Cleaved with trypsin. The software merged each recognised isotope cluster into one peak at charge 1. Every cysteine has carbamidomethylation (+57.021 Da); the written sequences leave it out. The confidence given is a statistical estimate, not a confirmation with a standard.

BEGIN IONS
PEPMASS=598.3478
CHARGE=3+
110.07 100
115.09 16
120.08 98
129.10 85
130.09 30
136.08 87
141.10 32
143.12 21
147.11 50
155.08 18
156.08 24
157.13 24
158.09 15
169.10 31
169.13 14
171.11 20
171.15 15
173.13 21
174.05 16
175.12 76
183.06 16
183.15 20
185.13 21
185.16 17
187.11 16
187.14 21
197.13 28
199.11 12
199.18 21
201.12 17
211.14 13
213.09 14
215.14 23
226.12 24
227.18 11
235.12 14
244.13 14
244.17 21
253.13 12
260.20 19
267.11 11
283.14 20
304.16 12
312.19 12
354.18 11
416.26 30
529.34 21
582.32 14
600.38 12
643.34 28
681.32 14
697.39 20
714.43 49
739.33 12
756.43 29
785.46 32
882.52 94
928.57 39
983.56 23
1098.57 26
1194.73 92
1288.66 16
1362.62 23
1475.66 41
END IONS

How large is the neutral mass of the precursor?
With 1.00728 as the proton mass, (m/z − 1.00728) × 3 = 1792.022 Da.

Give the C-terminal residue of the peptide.
R, arginine.

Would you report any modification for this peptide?
No, nothing to report.

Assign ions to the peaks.
129.10 is a2; 158.09 is y1-NH3; 175.12 is y1; 226.12 is b3-H2O; 244.13 is b3; 283.14 is int(PAN); 354.18 is int(PANA); 416.26 is y3; 529.34 is y4; 582.32 is b6-H2O; 600.38 is y5; 697.39 is b7; 714.43 is y6; 785.46 is y7; 882.52 is y8; 983.56 is y9

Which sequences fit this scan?
VGSLKDPITPANAILQR, 98%

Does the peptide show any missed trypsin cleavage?
Cleavage did not occur after K5; the total is 1.

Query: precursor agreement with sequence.
Computed m/z 598.3475, giving +0.5 ppm error.

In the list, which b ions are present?
b3 and b7.

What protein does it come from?
Guanine nucleotide-binding protein-like 3 homolog (LOC118281266, A0A2H1W0I7, Spodoptera frugiperda), residues 342 to 358.